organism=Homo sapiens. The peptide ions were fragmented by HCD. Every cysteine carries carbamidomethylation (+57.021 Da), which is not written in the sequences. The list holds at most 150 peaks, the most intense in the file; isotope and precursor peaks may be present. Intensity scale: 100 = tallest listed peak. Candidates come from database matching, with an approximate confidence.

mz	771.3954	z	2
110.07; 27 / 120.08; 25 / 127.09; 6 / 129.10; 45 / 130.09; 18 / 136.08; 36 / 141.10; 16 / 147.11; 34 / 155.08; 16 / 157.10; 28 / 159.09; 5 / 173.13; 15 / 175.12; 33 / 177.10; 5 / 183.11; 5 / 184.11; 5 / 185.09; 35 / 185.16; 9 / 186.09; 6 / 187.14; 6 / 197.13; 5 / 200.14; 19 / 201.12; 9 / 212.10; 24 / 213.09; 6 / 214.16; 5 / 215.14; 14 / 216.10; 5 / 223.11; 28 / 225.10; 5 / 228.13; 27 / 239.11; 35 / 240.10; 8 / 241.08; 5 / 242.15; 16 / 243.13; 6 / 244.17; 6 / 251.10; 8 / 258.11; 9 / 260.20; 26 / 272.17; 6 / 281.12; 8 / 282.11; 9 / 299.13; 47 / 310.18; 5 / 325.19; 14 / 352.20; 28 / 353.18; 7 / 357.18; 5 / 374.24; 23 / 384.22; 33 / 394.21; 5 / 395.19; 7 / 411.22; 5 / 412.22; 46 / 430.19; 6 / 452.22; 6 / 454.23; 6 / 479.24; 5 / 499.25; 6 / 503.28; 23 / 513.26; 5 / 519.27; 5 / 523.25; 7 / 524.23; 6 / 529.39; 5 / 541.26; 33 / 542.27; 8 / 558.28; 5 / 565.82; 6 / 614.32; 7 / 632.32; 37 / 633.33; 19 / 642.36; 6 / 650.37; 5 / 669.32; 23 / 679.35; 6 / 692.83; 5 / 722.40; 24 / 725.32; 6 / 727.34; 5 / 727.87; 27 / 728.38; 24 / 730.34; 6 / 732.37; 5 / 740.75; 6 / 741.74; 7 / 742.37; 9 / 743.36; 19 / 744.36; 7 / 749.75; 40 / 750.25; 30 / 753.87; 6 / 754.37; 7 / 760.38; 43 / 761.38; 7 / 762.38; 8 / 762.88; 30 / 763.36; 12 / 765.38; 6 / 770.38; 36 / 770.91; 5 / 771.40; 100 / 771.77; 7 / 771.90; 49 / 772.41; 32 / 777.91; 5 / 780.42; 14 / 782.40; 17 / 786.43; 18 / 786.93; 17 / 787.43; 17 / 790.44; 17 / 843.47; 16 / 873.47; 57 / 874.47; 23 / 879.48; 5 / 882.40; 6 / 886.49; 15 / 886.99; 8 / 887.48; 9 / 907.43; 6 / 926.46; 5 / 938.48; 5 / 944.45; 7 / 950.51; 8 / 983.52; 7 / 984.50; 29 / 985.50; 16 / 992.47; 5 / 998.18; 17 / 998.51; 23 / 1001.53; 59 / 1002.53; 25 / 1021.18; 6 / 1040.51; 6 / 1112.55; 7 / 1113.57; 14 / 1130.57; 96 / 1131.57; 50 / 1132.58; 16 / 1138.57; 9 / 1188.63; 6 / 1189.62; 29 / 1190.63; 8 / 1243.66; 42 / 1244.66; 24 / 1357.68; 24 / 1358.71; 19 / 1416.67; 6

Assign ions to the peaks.
y9 1130.57
y8 1001.53
y7 873.47
y9 M+1 1131.57
b3 299.13
b4 412.22
y1-H2O 129.10
y6 760.38
y10 1243.66
y5 632.32
b2 185.09
y1 147.11
a4 384.22
b5 541.26
precursor-NH3++ 762.88
y8-NH3 984.50
a2 157.10
y12++ 727.87
int NL 228.13
y2 260.20
y8 M+1 1002.53
y11 1357.68
y12++ M+1 728.38
y10 M+1 1244.66
int PN 212.10
y7 M+1 874.47
y3 374.24
b6 669.32
y4 503.28
y5 M+1 633.33
int NL-CO 200.14
y1-NH3 130.09
b7 782.40
y9 M+2 1132.58
y8-NH3 M+1 985.50
int QL 242.15
int PNL 325.19
int LE-CO 215.14
b3-NH3 282.11
int EQ 258.11
y6-H2O 742.37
b3-H2O 281.12
int EQ-H2O 240.10
b5 M+1 542.27
b4-NH3 395.19
y9-H2O 1112.55
y6 M+1 761.38
b5-H2O 523.25
y8-H2O 983.52
y5-H2O 614.32
int EQLQ 499.25
int PNLE 454.23
b5-NH3 524.23
int LE 243.13
y11++ 679.35
b7-NH3 765.38
int NLE 357.18
b4-H2O 394.21
int QL-CO 214.16
int PN-CO 184.11

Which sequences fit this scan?
SPNLEQLQEENLK
Confidence: high
Competing matches: none in contention